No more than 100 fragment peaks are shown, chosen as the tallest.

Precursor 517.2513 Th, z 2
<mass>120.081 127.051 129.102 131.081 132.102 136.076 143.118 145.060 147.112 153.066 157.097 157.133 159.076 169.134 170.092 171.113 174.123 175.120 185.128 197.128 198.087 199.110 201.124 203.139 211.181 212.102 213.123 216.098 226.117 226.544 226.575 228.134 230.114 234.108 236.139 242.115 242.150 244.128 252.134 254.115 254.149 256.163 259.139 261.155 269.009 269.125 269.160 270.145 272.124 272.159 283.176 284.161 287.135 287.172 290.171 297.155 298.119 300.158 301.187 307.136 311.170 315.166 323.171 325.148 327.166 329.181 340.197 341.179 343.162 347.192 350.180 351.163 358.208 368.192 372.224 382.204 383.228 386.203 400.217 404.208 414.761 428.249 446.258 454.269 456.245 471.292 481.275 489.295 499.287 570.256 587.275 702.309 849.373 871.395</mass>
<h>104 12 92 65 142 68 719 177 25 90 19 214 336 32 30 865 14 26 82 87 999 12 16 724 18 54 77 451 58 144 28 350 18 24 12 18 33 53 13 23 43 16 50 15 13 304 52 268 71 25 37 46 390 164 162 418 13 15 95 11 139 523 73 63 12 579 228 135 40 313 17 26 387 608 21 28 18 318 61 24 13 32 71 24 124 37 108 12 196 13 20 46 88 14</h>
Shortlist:
  AIFDNDPNK [85%]
  something else [15%]
Calculated mass: 1032.4876 Da | Matched intensity: 12% | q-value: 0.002 | From protein: Redox-sensing transcriptional repressor Rex (rex, H9UBT4) | Residues: 119-127 | Observed mass: 1032.488 Da | Stretches of unproven order: A1-I2, N5-D6
Fragment ions: 358.208 (y3), 340.197 (y3-H2O), 157.133 (a2), 341.179 (y3-NH3), 120.081 (Imm-F), 129.102 (y1-H2O), 849.373 (y7), 185.128 (b2), 244.128 (y2-NH3), 702.309 (y6), 147.112 (y1), 587.275 (y5), 261.155 (y2), 570.256 (y5-NH3)

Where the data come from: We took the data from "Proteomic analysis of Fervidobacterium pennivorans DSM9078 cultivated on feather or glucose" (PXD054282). The origin of the sample is Fervidobacterium pennivorans DSM 9078. Digestion of the proteins employed trypsin. Acquisition instrument: Orbitrap Exploris 480.